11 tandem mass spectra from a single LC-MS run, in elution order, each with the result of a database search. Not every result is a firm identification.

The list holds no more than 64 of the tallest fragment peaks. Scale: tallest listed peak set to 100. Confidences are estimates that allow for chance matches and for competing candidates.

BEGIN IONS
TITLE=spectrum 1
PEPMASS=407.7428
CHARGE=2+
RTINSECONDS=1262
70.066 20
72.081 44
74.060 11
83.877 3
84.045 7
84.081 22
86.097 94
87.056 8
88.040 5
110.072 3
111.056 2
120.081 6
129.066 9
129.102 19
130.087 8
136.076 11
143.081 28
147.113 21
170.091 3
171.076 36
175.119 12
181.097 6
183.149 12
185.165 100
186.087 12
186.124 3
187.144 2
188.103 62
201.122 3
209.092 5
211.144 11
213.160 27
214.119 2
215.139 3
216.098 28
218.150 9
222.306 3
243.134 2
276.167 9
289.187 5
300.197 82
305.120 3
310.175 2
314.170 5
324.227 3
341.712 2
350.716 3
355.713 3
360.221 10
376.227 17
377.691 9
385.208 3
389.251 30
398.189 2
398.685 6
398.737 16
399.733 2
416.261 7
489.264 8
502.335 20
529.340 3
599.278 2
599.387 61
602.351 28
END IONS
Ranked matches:
1. NTPLLTR | 90%
Mods: none
Formula: C35H63N11O11
Monoisotopic mass: 813.4709 Da
Bond coverage: 5 of 6
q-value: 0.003
Measured neutral mass: 813.471 Da
Marked peaks:
| m/z | ion |
|---|---|
| 70.066 | immonium P |
| 74.060 | immonium T |
| 86.097 | immonium L/I |
| 87.056 | a1 |
| 175.119 | y1 |
| 183.149 | internal-PL-CO |
| 187.144 | internal-LT-CO |
| 188.103 | a2 |
| 211.144 | internal-PL |
| 215.139 | internal-LT |
| 216.098 | b2 |
| 276.167 | y2 |
| 300.197 | y5(2+) |
| 324.227 | internal-PLL |
| 341.712 | y6-H2O(2+) |
| 389.251 | y3 |
| 398.737 | precursor-H2O(2+) |
| 502.335 | y4 |
| 599.387 | y5 |

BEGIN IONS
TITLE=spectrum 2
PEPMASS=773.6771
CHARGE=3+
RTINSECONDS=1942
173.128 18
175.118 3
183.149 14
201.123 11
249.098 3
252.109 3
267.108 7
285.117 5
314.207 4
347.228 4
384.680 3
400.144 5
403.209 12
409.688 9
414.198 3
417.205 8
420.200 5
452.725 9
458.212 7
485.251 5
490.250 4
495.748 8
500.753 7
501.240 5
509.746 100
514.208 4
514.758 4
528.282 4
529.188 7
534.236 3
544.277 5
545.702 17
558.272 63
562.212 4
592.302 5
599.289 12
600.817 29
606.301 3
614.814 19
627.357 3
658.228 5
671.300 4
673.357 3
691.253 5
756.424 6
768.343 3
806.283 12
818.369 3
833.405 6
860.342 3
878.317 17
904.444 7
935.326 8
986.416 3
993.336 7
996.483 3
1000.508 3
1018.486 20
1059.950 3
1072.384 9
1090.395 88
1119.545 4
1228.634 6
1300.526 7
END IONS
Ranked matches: none found
Measured neutral mass: 2318.009 Da

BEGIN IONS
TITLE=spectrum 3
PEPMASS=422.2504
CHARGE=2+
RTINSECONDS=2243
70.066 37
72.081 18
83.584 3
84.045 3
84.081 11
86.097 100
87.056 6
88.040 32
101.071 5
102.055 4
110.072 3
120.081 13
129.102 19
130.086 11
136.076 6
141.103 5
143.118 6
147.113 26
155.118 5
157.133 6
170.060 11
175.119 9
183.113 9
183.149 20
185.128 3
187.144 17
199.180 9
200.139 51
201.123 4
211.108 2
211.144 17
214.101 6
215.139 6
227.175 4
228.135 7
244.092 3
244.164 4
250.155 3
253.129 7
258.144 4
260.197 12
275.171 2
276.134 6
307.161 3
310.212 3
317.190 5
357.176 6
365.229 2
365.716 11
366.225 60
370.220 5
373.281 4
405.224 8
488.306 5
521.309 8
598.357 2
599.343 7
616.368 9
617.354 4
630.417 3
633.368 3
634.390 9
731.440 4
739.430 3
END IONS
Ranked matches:
1. NIQDLLK | 45%
2. NIQDLIK | 45%
Leucine and isoleucine cannot be told apart here.
Measured neutral mass: 842.486 Da
Marked peaks, taking the likeliest candidate:
| m/z | ion |
|---|---|
| 84.045 | immonium Q-NH3 |
| 84.081 | immonium K-NH3 |
| 86.097 | immonium L/I |
| 87.056 | a1 |
| 88.040 | immonium D |
| 101.071 | immonium Q |
| 129.102 | y1-H2O |
| 130.086 | y1-NH3 |
| 147.113 | y1 |
| 200.139 | a2 |
| 211.108 | b2-NH3 |
| 228.135 | b2 |
| 260.197 | y2 |
| 357.176 | internal-IQD |
| 365.229 | y6(2+) |
| 373.281 | y3 |
| 488.306 | y4 |
| 598.357 | y5-H2O |
| 599.343 | y5-NH3 |
| 616.368 | y5 |

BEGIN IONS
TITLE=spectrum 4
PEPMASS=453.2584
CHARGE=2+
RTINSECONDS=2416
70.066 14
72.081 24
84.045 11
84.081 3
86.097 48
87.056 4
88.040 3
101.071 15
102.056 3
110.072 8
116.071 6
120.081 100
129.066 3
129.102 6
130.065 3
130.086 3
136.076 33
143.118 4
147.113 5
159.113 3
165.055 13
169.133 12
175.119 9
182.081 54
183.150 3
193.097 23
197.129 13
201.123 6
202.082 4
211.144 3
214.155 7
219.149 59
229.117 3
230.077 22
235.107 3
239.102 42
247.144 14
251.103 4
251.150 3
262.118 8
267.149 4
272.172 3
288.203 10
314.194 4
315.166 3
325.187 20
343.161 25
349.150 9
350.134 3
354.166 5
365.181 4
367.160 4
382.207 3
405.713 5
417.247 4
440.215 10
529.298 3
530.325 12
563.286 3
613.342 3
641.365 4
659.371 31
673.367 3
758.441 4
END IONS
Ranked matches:
1. FVELELR | 90%
Mods: none
Formula: C42H68N10O12
Monoisotopic mass: 904.5018 Da
Bond coverage: 6 of 6
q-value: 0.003
Measured neutral mass: 904.502 Da
Marked peaks:
| m/z | ion |
|---|---|
| 72.081 | immonium V |
| 84.045 | immonium E-H2O |
| 86.097 | immonium L/I |
| 102.056 | immonium E |
| 120.081 | immonium F |
| 175.119 | y1 |
| 201.123 | internal-VE-CO |
| 219.149 | a2 |
| 229.117 | internal-VE |
| 247.144 | b2 |
| 288.203 | y2 |
| 417.247 | y3 |
| 530.325 | y4 |
| 641.365 | y5-H2O |
| 659.371 | y5 |
| 758.441 | y6 |

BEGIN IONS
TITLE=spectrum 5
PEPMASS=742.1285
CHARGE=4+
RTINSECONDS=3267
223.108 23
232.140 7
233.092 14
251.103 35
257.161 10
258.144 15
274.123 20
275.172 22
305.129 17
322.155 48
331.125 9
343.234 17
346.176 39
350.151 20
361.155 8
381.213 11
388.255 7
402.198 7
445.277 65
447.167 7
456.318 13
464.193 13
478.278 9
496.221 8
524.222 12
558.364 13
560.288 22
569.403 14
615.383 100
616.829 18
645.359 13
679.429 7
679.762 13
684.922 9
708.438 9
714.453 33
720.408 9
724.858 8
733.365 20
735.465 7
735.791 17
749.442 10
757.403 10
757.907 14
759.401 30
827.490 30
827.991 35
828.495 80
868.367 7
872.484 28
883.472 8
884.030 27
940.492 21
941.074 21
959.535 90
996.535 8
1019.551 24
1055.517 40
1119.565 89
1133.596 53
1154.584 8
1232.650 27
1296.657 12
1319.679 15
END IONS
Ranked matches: unassigned
Measured neutral mass: 2964.485 Da

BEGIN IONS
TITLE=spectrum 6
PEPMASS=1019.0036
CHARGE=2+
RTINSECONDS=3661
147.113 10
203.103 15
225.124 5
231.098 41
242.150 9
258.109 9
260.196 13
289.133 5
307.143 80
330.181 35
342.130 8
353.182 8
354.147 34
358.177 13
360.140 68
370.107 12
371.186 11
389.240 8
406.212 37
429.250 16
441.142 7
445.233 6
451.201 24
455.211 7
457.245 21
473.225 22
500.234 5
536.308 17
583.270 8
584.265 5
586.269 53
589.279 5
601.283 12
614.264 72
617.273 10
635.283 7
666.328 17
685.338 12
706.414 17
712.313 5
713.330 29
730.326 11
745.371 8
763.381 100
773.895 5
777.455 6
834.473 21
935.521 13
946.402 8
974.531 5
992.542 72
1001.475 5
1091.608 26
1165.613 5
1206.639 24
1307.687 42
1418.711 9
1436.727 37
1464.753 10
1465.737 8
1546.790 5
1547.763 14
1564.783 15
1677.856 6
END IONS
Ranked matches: unidentified
Measured neutral mass: 2035.993 Da

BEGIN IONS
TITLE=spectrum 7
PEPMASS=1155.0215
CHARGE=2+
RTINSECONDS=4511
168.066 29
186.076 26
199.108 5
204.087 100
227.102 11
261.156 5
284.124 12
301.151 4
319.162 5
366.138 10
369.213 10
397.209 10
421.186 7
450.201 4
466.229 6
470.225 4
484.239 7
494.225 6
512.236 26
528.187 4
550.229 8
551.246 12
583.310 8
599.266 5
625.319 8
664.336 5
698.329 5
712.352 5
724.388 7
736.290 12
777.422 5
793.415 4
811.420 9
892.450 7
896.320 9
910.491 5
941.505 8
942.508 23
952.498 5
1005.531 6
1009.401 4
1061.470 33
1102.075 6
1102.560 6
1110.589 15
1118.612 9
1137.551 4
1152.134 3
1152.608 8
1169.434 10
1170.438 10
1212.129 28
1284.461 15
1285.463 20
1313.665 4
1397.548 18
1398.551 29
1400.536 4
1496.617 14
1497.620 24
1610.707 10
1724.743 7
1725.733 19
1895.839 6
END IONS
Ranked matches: no confident match
Measured neutral mass: 2308.028 Da

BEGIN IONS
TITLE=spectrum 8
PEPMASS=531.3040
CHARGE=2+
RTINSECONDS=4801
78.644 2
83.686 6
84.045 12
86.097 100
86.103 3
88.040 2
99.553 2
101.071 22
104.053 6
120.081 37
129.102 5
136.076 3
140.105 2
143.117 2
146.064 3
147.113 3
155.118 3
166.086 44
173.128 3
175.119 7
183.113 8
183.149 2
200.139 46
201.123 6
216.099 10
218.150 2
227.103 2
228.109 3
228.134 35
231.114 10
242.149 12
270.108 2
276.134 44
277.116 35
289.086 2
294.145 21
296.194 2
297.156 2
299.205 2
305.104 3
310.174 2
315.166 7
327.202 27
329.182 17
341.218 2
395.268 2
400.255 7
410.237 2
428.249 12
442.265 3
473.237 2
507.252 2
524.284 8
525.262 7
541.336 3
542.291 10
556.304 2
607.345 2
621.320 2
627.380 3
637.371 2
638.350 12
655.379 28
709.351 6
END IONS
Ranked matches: no reliable match
Measured neutral mass: 1060.593 Da

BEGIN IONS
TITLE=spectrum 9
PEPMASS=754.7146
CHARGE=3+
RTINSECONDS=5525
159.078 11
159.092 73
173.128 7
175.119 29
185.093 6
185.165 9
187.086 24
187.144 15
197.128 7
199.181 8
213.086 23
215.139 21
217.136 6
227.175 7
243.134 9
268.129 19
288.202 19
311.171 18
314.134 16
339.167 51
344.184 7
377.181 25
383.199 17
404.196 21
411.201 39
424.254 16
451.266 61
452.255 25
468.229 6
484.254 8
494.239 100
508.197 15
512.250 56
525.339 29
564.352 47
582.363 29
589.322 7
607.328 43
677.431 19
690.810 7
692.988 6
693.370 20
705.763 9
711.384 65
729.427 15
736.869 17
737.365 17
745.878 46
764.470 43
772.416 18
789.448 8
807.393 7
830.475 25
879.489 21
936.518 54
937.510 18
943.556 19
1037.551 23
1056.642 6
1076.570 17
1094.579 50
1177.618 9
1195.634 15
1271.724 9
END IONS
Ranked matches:
1. [Gln->pyro-Glu]-QIWTLEPDTTGTGDSLIYLR | 99%
Mods: cyclisation to pyroglutamate on the N-terminus
Formula: C102H156N24O34
Monoisotopic mass: 2261.1216 Da
Bond coverage: 13 of 19
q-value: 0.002
Measured neutral mass: 2261.122 Da
Marked peaks:
| m/z | ion |
|---|---|
| 159.078 | internal-TG |
| 159.092 | immonium W |
| 175.119 | y1 |
| 185.093 | internal-PD-CO |
| 187.144 | internal-TL-CO |
| 197.128 | a2 |
| 199.181 | internal-LI-CO |
| 213.086 | internal-PD |
| 215.139 | internal-TL |
| 227.175 | internal-LI |
| 243.134 | internal-LE |
| 288.202 | y2 |
| 314.134 | internal-PDT |
| 344.184 | internal-TLE |
| 411.201 | b3 |
| 451.266 | y3 |
| 484.254 | a4 |
| 494.239 | b4-H2O |
| 512.250 | b4 |
| 564.352 | y4 |
| 589.322 | y11-H2O(2+) |
| 607.328 | b5-H2O |
| 677.431 | y5 |
| 737.365 | b6-NH3 |
| 745.878 | y14-H2O(2+) |
| 764.470 | y6 |
| 879.489 | y7 |
| 936.518 | y8 |
| 1037.551 | y9 |
| 1076.570 | y10-H2O |
| 1094.579 | y10 |
| 1177.618 | y11-H2O |
| 1195.634 | y11 |

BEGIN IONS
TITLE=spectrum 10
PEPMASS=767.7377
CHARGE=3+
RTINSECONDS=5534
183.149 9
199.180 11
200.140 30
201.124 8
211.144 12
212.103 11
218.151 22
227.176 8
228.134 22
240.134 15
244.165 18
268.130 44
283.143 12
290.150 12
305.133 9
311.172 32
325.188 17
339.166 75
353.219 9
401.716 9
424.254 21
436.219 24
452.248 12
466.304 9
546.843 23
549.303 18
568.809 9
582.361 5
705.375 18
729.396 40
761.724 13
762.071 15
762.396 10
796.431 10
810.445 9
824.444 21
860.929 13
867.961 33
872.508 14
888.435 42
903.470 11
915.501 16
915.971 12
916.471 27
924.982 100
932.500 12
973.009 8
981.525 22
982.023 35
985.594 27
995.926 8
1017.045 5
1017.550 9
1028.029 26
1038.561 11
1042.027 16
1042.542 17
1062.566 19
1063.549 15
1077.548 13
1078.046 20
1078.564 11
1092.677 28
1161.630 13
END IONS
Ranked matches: unidentified
Measured neutral mass: 2300.191 Da

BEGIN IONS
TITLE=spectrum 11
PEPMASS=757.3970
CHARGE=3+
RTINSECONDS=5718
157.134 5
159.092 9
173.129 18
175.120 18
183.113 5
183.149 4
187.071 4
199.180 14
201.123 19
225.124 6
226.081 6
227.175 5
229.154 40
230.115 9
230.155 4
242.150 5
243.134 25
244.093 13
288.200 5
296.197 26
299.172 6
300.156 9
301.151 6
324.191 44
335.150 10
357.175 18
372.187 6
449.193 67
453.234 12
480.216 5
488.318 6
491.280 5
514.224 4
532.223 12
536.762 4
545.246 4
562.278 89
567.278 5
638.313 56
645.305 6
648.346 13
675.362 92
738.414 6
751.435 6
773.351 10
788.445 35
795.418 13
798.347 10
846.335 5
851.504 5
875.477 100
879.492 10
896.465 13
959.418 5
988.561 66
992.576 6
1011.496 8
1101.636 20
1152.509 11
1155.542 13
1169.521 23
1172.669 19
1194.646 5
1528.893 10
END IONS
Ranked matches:
1. [Gln->pyro-Glu]-QVIENAC[Carbamidomethyl]ATQAILSILLNC[Carbamidomethyl]R | 90%
Mods: cyclisation to pyroglutamate on the N-terminus, carbamidomethylation on C7 and carbamidomethylation on C19
Formula: C96H164N28O31S2
Monoisotopic mass: 2269.1559 Da
Bond coverage: 14 of 19
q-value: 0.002
Measured neutral mass: 2269.169 Da
Marked peaks:
| m/z | ion |
|---|---|
| 173.129 | internal-LS-CO |
| 175.120 | y1 |
| 183.113 | a2 |
| 199.180 | internal-IL-CO |
| 201.123 | internal-LS |
| 225.124 | internal-IE-H2O |
| 226.081 | internal-EN-H2O |
| 227.175 | internal-IL |
| 230.115 | internal-TQ |
| 243.134 | internal-IE |
| 244.093 | internal-EN |
| 296.197 | a3 |
| 301.151 | internal-ATQ |
| 324.191 | b3 |
| 335.150 | y2 |
| 357.175 | internal-IEN |
| 372.187 | internal-ATQA |
| 449.193 | y3 |
| 453.234 | b4 |
| 545.246 | y4-NH3 |
| 562.278 | y4 |
| 567.278 | b5 |
| 638.313 | b6 |
| 675.362 | y5 |
| 788.445 | y6 |
| 798.347 | b7 |
| 875.477 | y7 |
| 988.561 | y8 |
| 1101.636 | y9 |
| 1152.509 | b11-NH3 |
| 1169.521 | b11 |

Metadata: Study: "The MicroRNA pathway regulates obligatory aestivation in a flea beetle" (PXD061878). Organism of origin: Psylliodes chrysocephalus. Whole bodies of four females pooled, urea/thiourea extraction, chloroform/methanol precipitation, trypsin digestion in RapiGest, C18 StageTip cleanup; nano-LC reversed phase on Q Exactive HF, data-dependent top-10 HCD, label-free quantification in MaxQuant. Conditions of this sample: material: whole body, adult females (pool of 4). Proteins were digested with trypsin. Peptides were fragmented with HCD.